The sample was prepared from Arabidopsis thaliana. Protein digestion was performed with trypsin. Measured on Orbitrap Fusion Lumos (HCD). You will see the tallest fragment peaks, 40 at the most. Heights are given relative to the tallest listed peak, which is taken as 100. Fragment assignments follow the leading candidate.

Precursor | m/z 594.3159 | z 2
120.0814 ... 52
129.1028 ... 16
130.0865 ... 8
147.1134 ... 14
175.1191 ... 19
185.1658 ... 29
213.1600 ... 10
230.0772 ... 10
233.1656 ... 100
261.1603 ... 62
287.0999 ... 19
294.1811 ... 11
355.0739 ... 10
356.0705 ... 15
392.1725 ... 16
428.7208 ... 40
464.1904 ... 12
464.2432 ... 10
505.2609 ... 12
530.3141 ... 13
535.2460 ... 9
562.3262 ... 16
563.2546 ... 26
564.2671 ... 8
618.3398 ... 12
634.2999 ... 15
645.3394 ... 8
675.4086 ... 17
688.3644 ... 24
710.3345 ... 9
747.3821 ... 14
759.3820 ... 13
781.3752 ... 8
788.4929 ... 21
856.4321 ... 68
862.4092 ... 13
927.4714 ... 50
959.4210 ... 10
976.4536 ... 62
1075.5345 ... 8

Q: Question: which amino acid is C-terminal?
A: Lysine [K].

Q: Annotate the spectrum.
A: 147.1134 y1 +K | 294.1811 y2 +F | 530.3141 y4 +HV | 645.3394 y5 +D | 759.3820 y6 +N | 856.4321 y7 +P | 428.7208 y7 2+ | 927.4714 y8 +A | 464.2432 y8 2+ | 261.1603 b2 +FL | 129.1028 y1-H2O | 130.0865 y1-NH3 | 233.1656 a2 | 230.0772 int(ND) | 464.1904 int(PNDH) | 120.0814 imm. F

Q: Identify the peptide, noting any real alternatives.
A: FLAPNDHVFK [99%]
Likely interfering peptide: LVNDELIGC[+57.0215]R/2 at m/z 594.81, with 175.1191 y1 | 213.1600 b2 | 392.1725 y3 | 505.2609 y4 | 618.3398 y5 | 747.3821 y6 | 862.4092 y7 | 976.4536 y8